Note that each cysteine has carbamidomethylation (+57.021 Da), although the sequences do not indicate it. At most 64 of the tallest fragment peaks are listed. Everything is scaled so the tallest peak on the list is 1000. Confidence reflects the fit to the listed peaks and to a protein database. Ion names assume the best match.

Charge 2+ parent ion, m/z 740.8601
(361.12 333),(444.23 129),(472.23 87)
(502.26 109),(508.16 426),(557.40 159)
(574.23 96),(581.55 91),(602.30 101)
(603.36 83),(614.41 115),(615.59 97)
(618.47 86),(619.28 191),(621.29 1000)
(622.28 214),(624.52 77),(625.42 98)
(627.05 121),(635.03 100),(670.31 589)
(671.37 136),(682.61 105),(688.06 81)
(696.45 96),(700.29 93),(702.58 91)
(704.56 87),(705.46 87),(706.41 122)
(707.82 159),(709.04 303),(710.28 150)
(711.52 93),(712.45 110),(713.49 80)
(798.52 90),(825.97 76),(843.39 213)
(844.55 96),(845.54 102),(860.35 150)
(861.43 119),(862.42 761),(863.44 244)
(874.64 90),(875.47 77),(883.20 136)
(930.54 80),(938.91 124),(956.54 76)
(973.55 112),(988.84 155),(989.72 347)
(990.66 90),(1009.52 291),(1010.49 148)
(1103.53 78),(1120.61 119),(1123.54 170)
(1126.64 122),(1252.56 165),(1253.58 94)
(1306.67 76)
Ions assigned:
mz,ion
361.12,y3
444.23,a4
472.23,b4
508.16,y4
602.30,b5-NH3
619.28,b5
621.29,y5
622.28,y5 isotope
627.05,y10^2
843.39,b7-NH3
844.55,b7-NH3 isotope
860.35,b7
862.42,y7
863.44,y7 isotope
956.54,b8-NH3
973.55,b8
1009.52,y8
1010.49,y8 isotope
1103.53,b9-NH3
1120.61,b9
1123.54,y9
1252.56,y10
1253.58,y10 isotope
1306.67,b11
Top candidate: VEENFQILM(+15.99)GER (near certain)
Mods: oxidation on M9
Bonds covered: 8 of 11
From protein: DNA topoisomerase (ATP-hydrolyzing) (parE, Q602B5)
Protein positions: 601-612
Protein's organism: Mesomycoplasma hyopneumoniae
Measured neutral mass: 1479.706 Da
Order taken from the database: V1-E2, Q6-I7, G10-E11

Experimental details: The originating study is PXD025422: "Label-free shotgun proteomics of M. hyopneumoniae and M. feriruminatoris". Species listed for the study: Mesomycoplasma hyopneumoniae 232 and Mycoplasma feriruminatoris. The sample: strain: 232; material: cells; medium: Hayflick medium without glucose with 0.5% sodium pyruvate; time: 48 h growth. Digested with trypsin. The mass spectrometer used was LTQ Orbitrap Velos, with CID as the fragmentation method. Low-resolution MS/MS; allow 0.5 m/z on fragment masses.